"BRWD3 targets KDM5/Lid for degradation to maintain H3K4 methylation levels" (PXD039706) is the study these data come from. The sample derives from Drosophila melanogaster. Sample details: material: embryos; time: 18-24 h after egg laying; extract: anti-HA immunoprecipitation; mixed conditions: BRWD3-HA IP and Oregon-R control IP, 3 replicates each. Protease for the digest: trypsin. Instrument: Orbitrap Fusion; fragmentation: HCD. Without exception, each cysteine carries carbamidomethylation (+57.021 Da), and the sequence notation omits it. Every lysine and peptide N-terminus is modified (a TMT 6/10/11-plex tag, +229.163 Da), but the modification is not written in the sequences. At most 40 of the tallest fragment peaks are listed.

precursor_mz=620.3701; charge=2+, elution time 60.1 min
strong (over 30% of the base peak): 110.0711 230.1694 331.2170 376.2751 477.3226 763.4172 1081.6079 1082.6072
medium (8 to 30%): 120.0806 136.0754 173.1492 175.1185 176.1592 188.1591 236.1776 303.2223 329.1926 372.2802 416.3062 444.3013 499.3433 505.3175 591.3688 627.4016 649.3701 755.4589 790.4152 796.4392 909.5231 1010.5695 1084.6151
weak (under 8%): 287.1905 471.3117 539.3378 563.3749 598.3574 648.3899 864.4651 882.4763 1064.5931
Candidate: TLFGDTK
Estimated confidence: secure, 99%
PTMs: only the fixed ones
Calculated monoisotopic mass: 1238.7276 Da
Matched intensity: 57%
Protein: RE14391p (Sec63, Q9VS57)
Protein positions: 480-486
Species: Drosophila melanogaster
Precursor neutral mass: 1238.726 Da
Order not shown by the fragments: none
Annotated peaks: 376.2751 (y1); 477.3226 (y2); 649.3701 (y4); 796.4392 (y5); 909.5231 (y6); 331.2170 (b1); 444.3013 (b2); 591.3688 (b3); 648.3899 (b4); 763.4172 (b5); 864.4651 (b6); 303.2223 (a1); 416.3062 (a2); 563.3749 (a3); 120.0806 (imm(F)); 230.1694 (whole tag)